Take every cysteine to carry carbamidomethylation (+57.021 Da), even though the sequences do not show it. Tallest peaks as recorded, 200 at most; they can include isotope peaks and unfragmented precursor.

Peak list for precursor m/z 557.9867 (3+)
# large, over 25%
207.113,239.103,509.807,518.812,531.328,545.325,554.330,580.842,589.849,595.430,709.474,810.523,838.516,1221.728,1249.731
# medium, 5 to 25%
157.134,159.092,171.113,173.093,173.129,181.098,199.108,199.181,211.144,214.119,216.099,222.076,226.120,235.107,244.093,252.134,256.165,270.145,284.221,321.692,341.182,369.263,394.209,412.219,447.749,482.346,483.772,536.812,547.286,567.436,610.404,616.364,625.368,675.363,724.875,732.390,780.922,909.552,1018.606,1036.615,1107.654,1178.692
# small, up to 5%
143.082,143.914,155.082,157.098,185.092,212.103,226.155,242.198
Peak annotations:
y2+: 239.10
b3+: 369.26
b4+: 482.35
b5+: 595.43
b6+: 709.47
b7+: 838.52
b9+: 1036.62
b9++: 518.81
b10+: 1107.65
b10++: 554.33
b11+: 1178.69
b11++: 589.85
b12+: 1249.73
b12++: 625.37
b9-H2O+: 1018.61
b9-H2O++: 509.81
b10-H2O++: 545.33
b11-H2O++: 580.84
b12-H2O++: 616.36
a5+: 567.44
a7+: 810.52
a12+: 1221.73
int(AA): 143.08
int(TA-H2O): 155.08
int(PT-CO): 171.11
int(TA): 173.09
int(PT-H2O): 181.10
int(PT): 199.11
int(AY-CO): 207.11
int(AAA): 214.12
int(NE-CO): 216.10
int(AY): 235.11
int(NE): 244.09
int(PTA-H2O): 252.13
int(AAI): 256.17
int(PTA): 270.15
int(PTAA): 341.18
int(PTAAA): 412.22
Call: VLRIINEPTAAAIAYG - near certain, 99%
Elemental formula: C76H126N20O22; Matched intensity: 84%; Cleavages seen: 10 of 15; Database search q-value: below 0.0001; Neutral mass: 1670.938 Da

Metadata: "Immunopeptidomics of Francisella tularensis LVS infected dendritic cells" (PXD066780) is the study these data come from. The study identifies MHC class II peptides from Francisella tularensis presented by mouse bone marrow-derived dendritic cells infected with the LVS strain or its dsbA deletion mutant, with lipopolysaccharide-stimulated uninfected cells as controls. It also compares the proteomes of in vitro cultured LVS and LVS dsbA mutant bacteria by label-free quantitation. There was no protease digestion in this experiment. Tandem mass spectra were obtained on Q Exactive.